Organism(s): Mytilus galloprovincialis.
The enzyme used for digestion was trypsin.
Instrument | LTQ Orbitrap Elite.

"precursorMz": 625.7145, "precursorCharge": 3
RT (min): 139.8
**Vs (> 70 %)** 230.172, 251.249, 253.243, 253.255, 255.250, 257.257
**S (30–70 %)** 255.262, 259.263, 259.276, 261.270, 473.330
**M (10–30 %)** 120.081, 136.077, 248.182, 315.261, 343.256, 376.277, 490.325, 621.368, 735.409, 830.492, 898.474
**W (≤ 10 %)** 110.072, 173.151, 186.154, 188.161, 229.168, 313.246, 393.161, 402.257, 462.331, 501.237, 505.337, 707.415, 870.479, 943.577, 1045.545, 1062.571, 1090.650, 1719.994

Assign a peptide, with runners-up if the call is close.
* [TMT6plex]-LFMNYFK[TMT6plex]PK[TMT6plex] - firm

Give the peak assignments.
imm. F at 120.081 | imm. Y at 136.077 | cleaved tag at 230.172 | a1 at 315.261 | b1 at 343.256 | y1 at 376.277 | a2 at 462.331 | y2 at 473.330 | b2 at 490.325 | b3 at 621.368 | a4 at 707.415 | b4 at 735.409 | a5 at 870.479 | b5 at 898.474 | b6 at 1045.545

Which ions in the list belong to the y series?
y1 and y2.

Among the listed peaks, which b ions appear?
b1, b2, b3, b4, b5 and b6.